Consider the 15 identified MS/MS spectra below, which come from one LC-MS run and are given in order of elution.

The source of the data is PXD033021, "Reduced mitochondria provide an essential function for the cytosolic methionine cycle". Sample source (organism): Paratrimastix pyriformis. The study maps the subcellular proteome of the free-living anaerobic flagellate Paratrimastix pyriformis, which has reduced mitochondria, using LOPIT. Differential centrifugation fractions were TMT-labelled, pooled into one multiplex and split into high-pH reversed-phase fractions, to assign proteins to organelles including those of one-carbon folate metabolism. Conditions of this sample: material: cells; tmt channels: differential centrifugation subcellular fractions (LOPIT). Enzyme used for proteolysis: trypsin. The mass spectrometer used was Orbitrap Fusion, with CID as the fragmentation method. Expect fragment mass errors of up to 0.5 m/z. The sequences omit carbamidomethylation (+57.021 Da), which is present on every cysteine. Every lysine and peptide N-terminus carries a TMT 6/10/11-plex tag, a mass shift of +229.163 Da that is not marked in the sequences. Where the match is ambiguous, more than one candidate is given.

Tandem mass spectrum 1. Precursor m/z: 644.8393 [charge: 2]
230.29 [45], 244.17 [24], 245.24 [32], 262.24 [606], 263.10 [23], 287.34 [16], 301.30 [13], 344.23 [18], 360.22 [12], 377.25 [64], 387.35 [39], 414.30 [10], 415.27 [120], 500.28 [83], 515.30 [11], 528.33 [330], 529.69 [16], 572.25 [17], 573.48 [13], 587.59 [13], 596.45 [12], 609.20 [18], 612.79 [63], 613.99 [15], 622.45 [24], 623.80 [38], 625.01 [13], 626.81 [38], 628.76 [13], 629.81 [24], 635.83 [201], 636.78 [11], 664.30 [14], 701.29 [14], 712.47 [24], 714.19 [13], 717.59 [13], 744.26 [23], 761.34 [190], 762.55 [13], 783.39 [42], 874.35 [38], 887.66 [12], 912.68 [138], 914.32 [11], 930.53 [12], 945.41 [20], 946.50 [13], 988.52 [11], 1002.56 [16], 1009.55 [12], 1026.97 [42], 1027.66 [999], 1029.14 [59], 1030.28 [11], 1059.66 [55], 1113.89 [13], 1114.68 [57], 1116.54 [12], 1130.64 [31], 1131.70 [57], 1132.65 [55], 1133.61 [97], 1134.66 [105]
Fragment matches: 262.24 = y2 +SR, 377.25 = y3 +D, 761.34 = y7, 874.35 = y8 +L, 945.41 = y9 +A, 415.27 = b3 +GGA, 528.33 = b4 +L, 712.47 = b6 +PS, 783.39 = b7 +A, 912.68 = b8 +E, 1027.66 = b9 +D, 1114.68 = b10 +S, 244.17 = y2-H2O, 245.24 = y2-NH3, 744.26 = y7-NH3, 387.35 = a3, 500.28 = a4, 635.83 = parent-H2O++, 946.50 = y9 isotope
Match: GGALPSAEDSR
Probability correct: 0.99
PTMs: only the fixed ones | Explained intensity: 72% | Cleavages seen: 8 of 10 | Protein match: Mon2 C-terminal domain-containing protein (PAPYR_3812, A0ABQ8UMP9)

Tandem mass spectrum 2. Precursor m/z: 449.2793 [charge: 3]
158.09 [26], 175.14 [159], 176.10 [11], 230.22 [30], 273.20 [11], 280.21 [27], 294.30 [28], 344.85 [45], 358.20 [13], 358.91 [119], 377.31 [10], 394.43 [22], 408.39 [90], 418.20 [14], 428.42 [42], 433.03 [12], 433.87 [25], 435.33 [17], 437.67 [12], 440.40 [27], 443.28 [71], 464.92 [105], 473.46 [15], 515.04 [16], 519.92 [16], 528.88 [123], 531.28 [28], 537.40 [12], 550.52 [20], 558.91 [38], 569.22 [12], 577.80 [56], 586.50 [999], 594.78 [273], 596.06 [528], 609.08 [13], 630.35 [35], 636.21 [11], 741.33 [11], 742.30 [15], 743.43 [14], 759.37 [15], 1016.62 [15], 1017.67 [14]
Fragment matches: 175.14 = y1 +R, 531.28 = y4 +LQD, 630.35 = y5 +V, 294.30 = b1++ +K, 358.91 = b2++ +E, 408.39 = b3++ +V, 464.92 = b4++ +L, 528.88 = b5++ +Q, 586.50 = b6++ +D, 158.09 = y1-NH3, 443.28 = parent-H2O+++
Match: KEVLQDR
Probability correct: 0.99
PTMs: only the fixed ones | Explained intensity: 56% | Cleavages seen: 6 of 6 | Protein match: Cullin 1 (PAPYR_2292, A0ABQ8UQZ9)

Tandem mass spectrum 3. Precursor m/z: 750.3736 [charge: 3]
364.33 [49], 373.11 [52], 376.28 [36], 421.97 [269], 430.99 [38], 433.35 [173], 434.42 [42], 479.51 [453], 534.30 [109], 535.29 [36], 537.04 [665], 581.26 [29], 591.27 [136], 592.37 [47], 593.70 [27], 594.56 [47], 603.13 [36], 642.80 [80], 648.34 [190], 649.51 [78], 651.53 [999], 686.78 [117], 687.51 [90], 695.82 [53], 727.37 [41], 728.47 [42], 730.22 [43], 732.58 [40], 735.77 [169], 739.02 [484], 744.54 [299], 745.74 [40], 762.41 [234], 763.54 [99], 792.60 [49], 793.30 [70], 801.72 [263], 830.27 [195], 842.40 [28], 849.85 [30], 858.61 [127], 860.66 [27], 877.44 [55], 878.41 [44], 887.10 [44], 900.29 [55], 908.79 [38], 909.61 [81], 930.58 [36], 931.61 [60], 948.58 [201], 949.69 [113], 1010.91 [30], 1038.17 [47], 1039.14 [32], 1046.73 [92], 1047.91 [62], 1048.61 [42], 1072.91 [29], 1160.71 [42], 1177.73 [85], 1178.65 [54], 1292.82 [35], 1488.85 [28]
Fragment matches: 376.28 = y1 +K, 433.35 = y2 +G, 534.30 = y3 +T, 591.27 = y4 +G, 648.34 = y5 +G, 762.41 = y6 +N, 877.44 = y7 +D, 948.58 = y8 +A, 1177.73 = y10 +ND, 727.37 = b4, 364.33 = b4++, 842.40 = b5 +D, 421.97 = b5++, 479.51 = b6++ +D, 537.04 = b7++ +D, 593.70 = b8++ +N, 651.53 = b9++ +D, 686.78 = b10++ +A, 801.72 = b12++ +DN, 830.27 = b13++ +G, 858.61 = b14++ +G, 735.77 = b11-NH3++ or b11-H2O++, 434.42 = y2 isotope, 535.29 = y3 isotope, 592.37 = y4 isotope, 649.51 = y5 isotope, 763.54 = y6 isotope, 949.69 = y8 isotope, 1178.65 = y10 isotope
Match: LRVEDDDNDADNGGTGK
Probability correct: 0.99
PTMs: only the fixed ones | Explained intensity: 68% | Cleavages seen: 13 of 16 | Protein match: Bromodomain and PHD finger-containing protein 1 (PAPYR_6106, A0ABQ8UI98)

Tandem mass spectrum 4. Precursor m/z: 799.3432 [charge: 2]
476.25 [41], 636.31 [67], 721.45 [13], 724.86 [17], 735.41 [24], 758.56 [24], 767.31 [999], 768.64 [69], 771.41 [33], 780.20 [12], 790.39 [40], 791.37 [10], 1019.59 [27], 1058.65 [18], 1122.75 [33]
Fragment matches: 1122.75 = y9, 476.25 = b2 +MD, 721.45 = b4 +MN, 1019.59 = b7 +SPN
Match: MDMNSPNPCM(ox)R
Probability correct: 0.90
PTMs: oxidation on M10 | Explained intensity: 8% | Cleavages seen: 3 of 10 | Protein match: glutamine--tRNA ligase (PAPYR_2615, A0ABQ8URK0)

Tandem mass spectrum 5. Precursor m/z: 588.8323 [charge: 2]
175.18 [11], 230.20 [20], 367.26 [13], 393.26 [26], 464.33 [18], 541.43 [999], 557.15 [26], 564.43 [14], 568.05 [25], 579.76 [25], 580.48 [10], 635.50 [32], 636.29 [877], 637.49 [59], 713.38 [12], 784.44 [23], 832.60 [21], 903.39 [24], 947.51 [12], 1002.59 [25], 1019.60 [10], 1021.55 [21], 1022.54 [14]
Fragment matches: 175.18 = y1 +R, 541.43 = y5, 784.44 = y8 +AGD, 393.26 = b1 +Y, 464.33 = b2 +A, 636.29 = b4 +GD, 832.60 = b6 +PV, 903.39 = b7 +A, 1002.59 = b8 +V, 579.76 = parent-H2O++
Match: YAGDPVAVR
Probability correct: 0.99
PTMs: only the fixed ones | Explained intensity: 88% | Cleavages seen: 6 of 8 | Protein match: Armadillo-type fold (PAPYR_6159, A0ABQ8UIE4)

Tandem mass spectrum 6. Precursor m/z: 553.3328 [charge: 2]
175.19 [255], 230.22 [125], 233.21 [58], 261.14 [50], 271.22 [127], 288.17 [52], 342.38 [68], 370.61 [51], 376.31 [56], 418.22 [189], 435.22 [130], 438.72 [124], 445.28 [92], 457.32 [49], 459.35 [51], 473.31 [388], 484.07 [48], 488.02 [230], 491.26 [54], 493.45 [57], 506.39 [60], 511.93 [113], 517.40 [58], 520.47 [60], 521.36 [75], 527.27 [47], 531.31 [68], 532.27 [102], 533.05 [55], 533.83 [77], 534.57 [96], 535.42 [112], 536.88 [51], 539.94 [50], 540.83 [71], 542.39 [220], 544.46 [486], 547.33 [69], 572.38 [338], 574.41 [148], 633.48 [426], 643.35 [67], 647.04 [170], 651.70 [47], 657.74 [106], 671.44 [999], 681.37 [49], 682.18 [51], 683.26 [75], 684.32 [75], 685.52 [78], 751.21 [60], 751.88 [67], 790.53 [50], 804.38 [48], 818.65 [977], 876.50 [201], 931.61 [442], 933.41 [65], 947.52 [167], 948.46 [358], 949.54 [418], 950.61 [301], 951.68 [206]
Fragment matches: 175.19 = y1 +R, 288.17 = y2 +L, 435.22 = y3 +F, 534.57 = y4 +V, 633.48 = y5 +V, 473.31 = b3 +GGE, 572.38 = b4 +V, 671.44 = b5 +V, 818.65 = b6 +F, 931.61 = b7 +L, 271.22 = y2-NH3, 418.22 = y3-NH3, 517.40 = y4-NH3, 445.28 = a3, 790.53 = a6, 544.46 = parent-H2O++
Match: GGEVVFLR
Probability correct: 0.99
PTMs: only the fixed ones | Explained intensity: 50% | Cleavages seen: 5 of 7 | Protein match: Ubiquitin-like domain-containing protein (PAPYR_2888, A0ABQ8UT11)

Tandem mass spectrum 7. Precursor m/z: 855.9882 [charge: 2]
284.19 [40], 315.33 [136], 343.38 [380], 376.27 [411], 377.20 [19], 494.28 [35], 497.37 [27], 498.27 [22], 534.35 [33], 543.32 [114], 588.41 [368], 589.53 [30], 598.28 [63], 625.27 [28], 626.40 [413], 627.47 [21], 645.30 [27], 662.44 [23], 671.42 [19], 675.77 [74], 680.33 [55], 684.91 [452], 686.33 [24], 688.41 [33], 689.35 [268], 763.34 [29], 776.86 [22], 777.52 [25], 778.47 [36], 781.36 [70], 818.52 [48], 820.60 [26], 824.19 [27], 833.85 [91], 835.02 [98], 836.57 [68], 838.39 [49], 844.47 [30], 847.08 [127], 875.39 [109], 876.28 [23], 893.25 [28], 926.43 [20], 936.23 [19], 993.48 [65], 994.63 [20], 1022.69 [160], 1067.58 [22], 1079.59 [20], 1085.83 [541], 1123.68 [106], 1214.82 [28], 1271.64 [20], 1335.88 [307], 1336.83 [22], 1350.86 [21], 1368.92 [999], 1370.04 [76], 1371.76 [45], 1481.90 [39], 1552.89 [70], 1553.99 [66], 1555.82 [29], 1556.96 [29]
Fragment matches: 376.27 = y1 +K, 588.41 = y3 +PD, 689.35 = y4 +T, 875.39 = y6 +GE, 1085.83 = y8 +PL, 543.32 = y8++, 1214.82 = y9 +E, 1271.64 = y10 +G, 1368.92 = y11 +P, 684.91 = y11++, 343.38 = b1 +L, 497.37 = b3 +PG, 626.40 = b4 +E, 836.57 = b6 +PL, 1022.69 = b8 +GE, 1123.68 = b9 +T, 1335.88 = b11 +PD, 671.42 = y4-H2O, 1067.58 = y8-H2O, 1350.86 = y11-H2O, 315.33 = a1, 847.08 = parent-H2O++, 377.20 = y1 isotope, 589.53 = y3 isotope, 627.47 = b4 isotope, 876.28 = y6 isotope, 1336.83 = b11 isotope, 1370.04 = y11 isotope
Match: LPGEPLGETPDK
Probability correct: 0.99
PTMs: only the fixed ones | Explained intensity: 78% | Cleavages seen: 8 of 11 | Protein match: DUF218 domain (PAPYR_1588, A0ABQ8URY1)

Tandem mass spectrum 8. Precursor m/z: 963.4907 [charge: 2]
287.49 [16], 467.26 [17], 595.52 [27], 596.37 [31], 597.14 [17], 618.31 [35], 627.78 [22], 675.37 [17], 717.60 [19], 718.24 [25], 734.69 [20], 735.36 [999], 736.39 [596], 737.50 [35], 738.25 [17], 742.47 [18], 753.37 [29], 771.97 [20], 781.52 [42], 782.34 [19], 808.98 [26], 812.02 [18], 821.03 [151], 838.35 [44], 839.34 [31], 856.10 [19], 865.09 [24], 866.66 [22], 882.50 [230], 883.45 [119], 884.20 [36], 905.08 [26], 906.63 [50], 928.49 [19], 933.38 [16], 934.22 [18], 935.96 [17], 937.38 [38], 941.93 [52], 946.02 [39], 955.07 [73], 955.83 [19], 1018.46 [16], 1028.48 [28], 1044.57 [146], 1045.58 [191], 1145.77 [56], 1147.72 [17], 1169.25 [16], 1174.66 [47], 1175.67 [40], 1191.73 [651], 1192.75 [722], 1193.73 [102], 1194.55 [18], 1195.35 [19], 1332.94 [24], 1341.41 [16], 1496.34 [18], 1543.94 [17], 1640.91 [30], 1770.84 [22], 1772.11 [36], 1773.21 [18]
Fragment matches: 735.36 = y6, 1044.57 = y9 +PPD, 1145.77 = y10 +T, 771.97 = y13++ +PNW, 595.52 = b4, 781.52 = b5 +W, 882.50 = b6 +T, 1191.73 = b9 +PPD, 1174.66 = b9-NH3, 753.37 = a5, 736.39 = y6 isotope, 782.34 = b5 isotope, 883.45 = b6 isotope, 1175.67 = b9-NH3 isotope
Match: GPPNWTPPDPATYQR
Probability correct: 0.90
PTMs: only the fixed ones | Explained intensity: 56% | Cleavages seen: 5 of 14 | Protein match: CCR4-NOT transcription complex subunit 1 (PAPYR_2662, A0ABQ8UNT2)

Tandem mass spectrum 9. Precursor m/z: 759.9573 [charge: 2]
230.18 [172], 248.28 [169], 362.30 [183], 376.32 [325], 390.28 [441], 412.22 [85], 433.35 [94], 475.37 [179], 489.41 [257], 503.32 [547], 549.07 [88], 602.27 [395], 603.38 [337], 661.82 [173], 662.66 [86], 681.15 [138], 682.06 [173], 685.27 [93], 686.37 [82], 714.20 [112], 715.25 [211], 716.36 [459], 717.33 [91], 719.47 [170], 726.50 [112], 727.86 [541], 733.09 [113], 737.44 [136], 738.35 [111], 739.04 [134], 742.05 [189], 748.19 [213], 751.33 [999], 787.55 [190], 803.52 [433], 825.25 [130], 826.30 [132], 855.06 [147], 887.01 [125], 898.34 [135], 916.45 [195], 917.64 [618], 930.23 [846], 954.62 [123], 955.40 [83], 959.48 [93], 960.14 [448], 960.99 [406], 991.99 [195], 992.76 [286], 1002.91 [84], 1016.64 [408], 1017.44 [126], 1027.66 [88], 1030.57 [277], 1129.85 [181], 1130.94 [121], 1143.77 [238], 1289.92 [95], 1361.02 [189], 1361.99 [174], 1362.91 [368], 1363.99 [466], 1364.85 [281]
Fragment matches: 376.32 = y1 +K, 489.41 = y2 +L, 803.52 = y5 +SLN, 917.64 = y6 +N, 1016.64 = y7 +V, 1129.85 = y8 +I, 390.28 = b1 +C, 503.32 = b2 +I, 602.27 = b3 +V, 916.45 = b6 +NSL, 1030.57 = b7 +N, 1143.77 = b8 +L, 362.30 = a1, 475.37 = a2, 716.36 = b4 or y4, 751.33 = parent-H2O++, 1017.44 = y7 isotope, 1130.94 = y8 isotope
Match: CIVNSLNLK
Probability correct: 0.99
PTMs: only the fixed ones | Explained intensity: 42% | Cleavages seen: 7 of 8 | Protein match: Methionine synthase (PAPYR_5128, A0ABQ8UIL1)

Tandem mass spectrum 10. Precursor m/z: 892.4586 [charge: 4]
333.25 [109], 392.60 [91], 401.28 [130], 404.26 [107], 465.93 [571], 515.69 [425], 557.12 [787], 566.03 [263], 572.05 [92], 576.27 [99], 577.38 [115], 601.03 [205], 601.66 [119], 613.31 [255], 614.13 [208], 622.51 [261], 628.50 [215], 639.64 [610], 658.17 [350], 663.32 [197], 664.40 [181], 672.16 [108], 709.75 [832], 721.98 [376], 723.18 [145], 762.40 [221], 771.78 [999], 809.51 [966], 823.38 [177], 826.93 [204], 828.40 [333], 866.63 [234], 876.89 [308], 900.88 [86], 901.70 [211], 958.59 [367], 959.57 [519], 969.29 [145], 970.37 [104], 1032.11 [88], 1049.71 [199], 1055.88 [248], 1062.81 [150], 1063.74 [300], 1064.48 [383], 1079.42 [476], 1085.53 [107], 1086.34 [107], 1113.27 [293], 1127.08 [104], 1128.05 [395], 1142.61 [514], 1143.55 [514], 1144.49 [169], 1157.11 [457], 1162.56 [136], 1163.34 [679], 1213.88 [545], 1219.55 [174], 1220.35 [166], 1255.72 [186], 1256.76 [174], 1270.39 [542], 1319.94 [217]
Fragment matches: 333.25 = y3 +TGR, 404.26 = y4 +A, 576.27 = y6 +TA, 663.32 = y7 +S, 823.38 = y8 +C, 1085.53 = y10 +DM(ox), 1142.61 = y11 +G, 1255.72 = y12 +L, 628.50 = y12++, 1062.81 = y17++, 1127.08 = y18++ +E, 1162.56 = y19++ +A, 1219.55 = y20++ +L, 577.38 = b3 +YLA, 401.28 = b5++ +SH, 465.93 = b6++ +E, 566.03 = b8++ +VT, 622.51 = b9++ +L, 658.17 = b10++ +A, 958.59 = b13++ +EKD, 1063.74 = b15++ +PL, 709.75 = b15+++, 1157.11 = b16++ +W, 771.78 = b16+++, 809.51 = b17+++ +L, 828.40 = b18+++ +G, 866.63 = b19+++ +D, 1256.76 = y12 isotope
Match: YLASHEVTLAEKDPLWLGDM(ox)CSTAATGR
Probability correct: 0.99
PTMs: oxidation on M20 | Explained intensity: 45% | Cleavages seen: 18 of 27 | Protein match: Narbonolide/10-deoxymethynolide synthase PikA1 (PAPYR_8948, A0ABQ8U9J5)

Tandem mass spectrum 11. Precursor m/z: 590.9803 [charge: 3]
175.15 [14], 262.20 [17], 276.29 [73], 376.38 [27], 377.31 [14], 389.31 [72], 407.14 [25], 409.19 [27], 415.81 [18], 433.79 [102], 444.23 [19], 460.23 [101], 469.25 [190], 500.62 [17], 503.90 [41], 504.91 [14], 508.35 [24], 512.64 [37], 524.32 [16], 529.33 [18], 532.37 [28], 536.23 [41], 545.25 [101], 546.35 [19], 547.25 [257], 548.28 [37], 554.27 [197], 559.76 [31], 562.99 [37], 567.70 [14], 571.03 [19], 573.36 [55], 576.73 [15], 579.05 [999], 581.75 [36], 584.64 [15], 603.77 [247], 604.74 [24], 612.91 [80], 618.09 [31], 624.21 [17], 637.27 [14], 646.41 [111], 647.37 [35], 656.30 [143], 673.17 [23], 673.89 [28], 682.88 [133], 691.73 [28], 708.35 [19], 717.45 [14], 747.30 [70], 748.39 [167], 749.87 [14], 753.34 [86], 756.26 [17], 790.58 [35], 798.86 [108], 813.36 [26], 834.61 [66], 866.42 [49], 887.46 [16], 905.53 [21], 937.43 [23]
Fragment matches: 276.29 = y2 +TR, 389.31 = y3 +L, 460.23 = y4 +A, 547.25 = y5 +S, 646.41 = y6 +V, 747.30 = y7 +T, 834.61 = y8 +S, 905.53 = y9 +A, 753.34 = b4, 866.42 = b5 +I, 433.79 = b5++, 937.43 = b6 +A, 469.25 = b6++, 612.91 = b9++ +STV, 656.30 = b10++ +S, 748.39 = b12++ +AL, 798.86 = b13++ +T, 503.90 = b7-H2O++, 554.27 = b8-H2O++, 603.77 = b9-H2O++, 682.88 = b11-H2O++, 548.28 = y5 isotope
Match: YCAEIASTVSALTR
Probability correct: 0.99
PTMs: only the fixed ones | Explained intensity: 54% | Cleavages seen: 10 of 13 | Protein match: Ribosomal protein L32 (PAPYR_203, A0ABQ8UV44)

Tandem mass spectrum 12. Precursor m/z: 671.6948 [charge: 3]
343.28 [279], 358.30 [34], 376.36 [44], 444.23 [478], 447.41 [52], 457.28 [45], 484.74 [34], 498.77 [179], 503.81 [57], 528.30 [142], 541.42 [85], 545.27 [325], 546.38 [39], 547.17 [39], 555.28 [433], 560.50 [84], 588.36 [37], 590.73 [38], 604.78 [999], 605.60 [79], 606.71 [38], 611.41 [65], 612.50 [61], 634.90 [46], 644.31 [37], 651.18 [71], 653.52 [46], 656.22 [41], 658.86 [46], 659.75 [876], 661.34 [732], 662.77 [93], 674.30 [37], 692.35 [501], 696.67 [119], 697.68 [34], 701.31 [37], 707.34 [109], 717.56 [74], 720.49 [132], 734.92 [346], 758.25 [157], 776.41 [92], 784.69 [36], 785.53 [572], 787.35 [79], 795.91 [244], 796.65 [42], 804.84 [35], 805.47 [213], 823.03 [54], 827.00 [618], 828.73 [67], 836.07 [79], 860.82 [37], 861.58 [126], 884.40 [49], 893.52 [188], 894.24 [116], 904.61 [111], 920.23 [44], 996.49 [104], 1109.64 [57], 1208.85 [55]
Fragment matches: 343.28 = y3 +PAR, 444.23 = y4 +T, 545.27 = y5 +T, 692.35 = y6 +F, 805.47 = y7 +L, 904.61 = y8 +V, 996.49 = b6, 498.77 = b6++, 1109.64 = b7 +I, 555.28 = b7++, 604.78 = b8++ +V, 661.34 = b9++ +L, 734.92 = b10++ +F, 785.53 = b11++ +T, 836.07 = b12++ +T, 528.30 = y5-NH3, 674.30 = y6-H2O, 776.41 = b11-H2O++, 827.00 = b12-H2O++
Match: TFTCQEIVLFTTPAR
Probability correct: 0.99
PTMs: only the fixed ones | Explained intensity: 62% | Cleavages seen: 7 of 14 | Protein match: Uncharacterized protein (PAPYR_4412, A0ABQ8UPM6)

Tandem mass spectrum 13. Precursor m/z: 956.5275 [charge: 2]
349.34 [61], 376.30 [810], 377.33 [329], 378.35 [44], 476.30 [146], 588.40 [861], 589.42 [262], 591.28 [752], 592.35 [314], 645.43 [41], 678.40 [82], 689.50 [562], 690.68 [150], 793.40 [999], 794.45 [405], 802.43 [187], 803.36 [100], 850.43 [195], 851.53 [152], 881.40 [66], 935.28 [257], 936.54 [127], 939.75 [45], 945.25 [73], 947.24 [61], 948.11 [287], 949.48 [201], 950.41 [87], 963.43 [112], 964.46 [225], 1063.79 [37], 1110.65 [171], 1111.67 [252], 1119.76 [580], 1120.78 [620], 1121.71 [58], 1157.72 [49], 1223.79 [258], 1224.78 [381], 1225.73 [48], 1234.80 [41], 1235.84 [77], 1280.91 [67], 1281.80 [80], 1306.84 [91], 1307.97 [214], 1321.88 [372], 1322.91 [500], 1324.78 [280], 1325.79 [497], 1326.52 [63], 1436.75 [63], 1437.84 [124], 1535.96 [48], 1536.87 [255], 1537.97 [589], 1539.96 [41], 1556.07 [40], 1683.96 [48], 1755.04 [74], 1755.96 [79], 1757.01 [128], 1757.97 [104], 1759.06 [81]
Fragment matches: 376.30 = y1 +K, 588.40 = y3 +PD, 689.50 = y4 +T, 802.43 = y5 +L, 949.48 = y6 +F, 1119.76 = y8 +GI, 1234.80 = y9 +D, 1321.88 = y10 +S, 1436.75 = y11 +D, 1535.96 = y12 +V, 476.30 = b2 +FV, 591.28 = b3 +D, 678.40 = b4 +S, 793.40 = b5 +D, 850.43 = b6 +G, 963.43 = b7 +I, 1110.65 = b8 +F, 1223.79 = b9 +L, 1324.78 = b10 +T, 1536.87 = b12 +PD, 1306.84 = b10-H2O, 349.34 = a1, 589.42 = y3 isotope, 592.35 = b3 isotope, 690.68 = y4 isotope, 794.45 = b5 isotope, 803.36 = y5 isotope, 950.41 = y6 isotope
Match: FVDSDGIFLTPDK
Probability correct: 0.99
PTMs: only the fixed ones | Explained intensity: 59% | Cleavages seen: 11 of 12 | Protein match: Phosphomannomutase (PAPYR_8123, A0ABQ8UBI2)

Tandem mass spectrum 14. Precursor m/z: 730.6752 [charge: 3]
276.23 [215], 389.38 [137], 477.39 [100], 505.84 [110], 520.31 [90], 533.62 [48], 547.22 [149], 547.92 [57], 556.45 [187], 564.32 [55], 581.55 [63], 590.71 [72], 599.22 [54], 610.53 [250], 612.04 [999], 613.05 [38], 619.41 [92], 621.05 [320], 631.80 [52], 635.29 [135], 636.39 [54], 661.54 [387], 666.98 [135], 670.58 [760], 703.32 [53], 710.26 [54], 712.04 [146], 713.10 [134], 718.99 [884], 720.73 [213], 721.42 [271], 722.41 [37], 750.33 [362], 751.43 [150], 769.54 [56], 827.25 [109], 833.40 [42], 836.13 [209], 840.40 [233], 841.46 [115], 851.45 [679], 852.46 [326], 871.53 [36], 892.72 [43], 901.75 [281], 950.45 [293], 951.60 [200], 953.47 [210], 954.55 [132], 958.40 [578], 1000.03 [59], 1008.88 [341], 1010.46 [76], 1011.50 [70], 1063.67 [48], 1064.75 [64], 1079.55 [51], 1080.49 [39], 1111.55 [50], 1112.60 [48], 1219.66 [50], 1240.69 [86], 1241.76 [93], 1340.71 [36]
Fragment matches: 276.23 = y2 +TR, 389.38 = y3 +L, 520.31 = y4 +M, 635.29 = y5 +D, 750.33 = y6 +D, 851.45 = y7 +T, 950.45 = y8 +V, 1079.55 = y9 +E, 590.71 = y10++ +T, 619.41 = y11++ +G, 840.40 = b5, 953.47 = b6 +L, 477.39 = b6++, 1010.46 = b7 +G, 505.84 = b7++, 1111.55 = b8 +T, 556.45 = b8++, 1240.69 = b9 +E, 621.05 = b9++, 670.58 = b10++ +V, 720.73 = b11++ +T, 836.13 = b13++ +DD, 901.75 = b14++ +M, 958.40 = b15++ +L, 1008.88 = b16++ +T, 1219.66 = y11-H2O, 610.53 = y11-H2O++, 666.98 = y12-H2O++, 547.22 = b8-H2O++, 612.04 = b9-H2O++, 661.54 = b10-H2O++, 712.04 = b11-H2O++, 769.54 = b12-H2O++, 636.39 = y5 isotope, 751.43 = y6 isotope, 841.46 = b5 isotope, 852.46 = y7 isotope, 951.60 = y8 isotope, 954.55 = b6 isotope, 1080.49 = y9 isotope
Match: MFCGDLGTEVTDDMLTR
Probability correct: 0.99
PTMs: only the fixed ones | Explained intensity: 79% | Cleavages seen: 12 of 16 | Protein match: RNA-binding protein 42 (PAPYR_1178, A0ABQ8UV97)

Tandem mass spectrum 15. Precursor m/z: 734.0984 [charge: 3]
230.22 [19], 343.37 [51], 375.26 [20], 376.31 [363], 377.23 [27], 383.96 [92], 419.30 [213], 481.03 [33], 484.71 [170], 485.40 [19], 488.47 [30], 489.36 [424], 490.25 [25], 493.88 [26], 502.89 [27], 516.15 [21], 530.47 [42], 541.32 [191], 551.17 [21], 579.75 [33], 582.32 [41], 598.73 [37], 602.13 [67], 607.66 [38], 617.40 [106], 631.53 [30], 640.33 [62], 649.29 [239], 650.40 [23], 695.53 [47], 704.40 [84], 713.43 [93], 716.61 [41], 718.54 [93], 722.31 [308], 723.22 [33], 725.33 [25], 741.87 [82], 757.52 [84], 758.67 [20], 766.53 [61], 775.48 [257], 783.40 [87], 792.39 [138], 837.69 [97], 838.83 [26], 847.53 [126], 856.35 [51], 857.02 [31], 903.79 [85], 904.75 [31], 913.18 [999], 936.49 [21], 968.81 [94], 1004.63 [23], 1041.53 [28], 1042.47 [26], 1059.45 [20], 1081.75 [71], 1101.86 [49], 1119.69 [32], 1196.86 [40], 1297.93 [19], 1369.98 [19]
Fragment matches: 376.31 = y1 +K, 489.36 = y2 +L, 617.40 = y3 +Q, 718.54 = y4 +T, 775.48 = y5 +G, 903.79 = y6 +Q, 1004.63 = y7 +T, 502.89 = y7++, 1119.69 = y8 +D, 343.37 = b1 +L, 582.32 = b4 +PAA, 695.53 = b5 +L, 766.53 = b6 +A, 383.96 = b6++, 837.69 = b7 +A, 419.30 = b7++, 968.81 = b8 +M, 484.71 = b8++, 1081.75 = b9 +L, 541.32 = b9++, 1196.86 = b10 +D, 1297.93 = b11 +T, 649.29 = b11++, 713.43 = b12++ +Q, 741.87 = b13++ +G, 792.39 = b14++ +T, 913.18 = b16++ +QL, 757.52 = y5-H2O, 704.40 = b12-H2O++, 783.40 = b14-H2O++, 847.53 = b15-H2O++, 377.23 = y1 isotope, 490.25 = y2 isotope, 758.67 = y5-H2O isotope, 838.83 = b7 isotope, 904.75 = y6 isotope
Match: LPAALAAMLDTQGTQLK
Probability correct: 0.99
PTMs: only the fixed ones | Explained intensity: 80% | Cleavages seen: 14 of 16 | Protein match: TAR RNA loop binding protein (PAPYR_5422, A0ABQ8UJA2)